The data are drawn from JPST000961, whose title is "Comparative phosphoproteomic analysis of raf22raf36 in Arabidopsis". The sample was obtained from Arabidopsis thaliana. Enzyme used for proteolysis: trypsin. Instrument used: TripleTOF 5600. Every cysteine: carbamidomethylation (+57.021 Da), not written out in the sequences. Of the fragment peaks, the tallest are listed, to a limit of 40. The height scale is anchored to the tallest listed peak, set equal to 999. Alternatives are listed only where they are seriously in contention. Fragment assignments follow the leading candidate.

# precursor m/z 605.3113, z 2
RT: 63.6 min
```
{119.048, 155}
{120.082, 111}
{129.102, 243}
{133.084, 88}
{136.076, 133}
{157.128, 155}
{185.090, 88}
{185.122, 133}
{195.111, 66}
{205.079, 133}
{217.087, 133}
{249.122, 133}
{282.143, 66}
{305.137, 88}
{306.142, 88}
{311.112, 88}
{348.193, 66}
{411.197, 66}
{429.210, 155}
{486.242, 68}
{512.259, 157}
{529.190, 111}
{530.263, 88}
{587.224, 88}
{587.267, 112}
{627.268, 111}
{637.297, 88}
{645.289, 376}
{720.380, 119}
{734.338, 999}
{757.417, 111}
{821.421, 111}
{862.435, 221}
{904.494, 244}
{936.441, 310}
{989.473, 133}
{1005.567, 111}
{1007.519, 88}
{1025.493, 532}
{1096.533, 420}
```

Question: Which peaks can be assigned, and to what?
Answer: 205.08 y2, 734.34 y7, 862.44 y8, 1025.49 y9, 1096.53 y10, 348.19 b3, 757.42 b7, 904.49 b8, 249.12 internal-FT, 282.14 internal-PPS, 530.26 internal-PPSFT, 645.29 internal-PPSFTD, 120.08 F immonium, 136.08 Y immonium

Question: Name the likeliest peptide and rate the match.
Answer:
1. IAYKPPSFTDA (confidence 0.99)

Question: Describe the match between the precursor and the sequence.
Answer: The computed m/z is 605.3111; the error is therefore +0.3 ppm.

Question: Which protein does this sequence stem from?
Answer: Ribulose bisphosphate carboxylase small subunit 1B, chloroplastic (RBCS-1B, P10796), residues 171 to 181; number of other genes with the same peptide: 1.

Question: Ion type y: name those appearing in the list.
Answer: y2, y7, y8, y9 and y10.

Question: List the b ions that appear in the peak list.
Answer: b3, b7 and b8.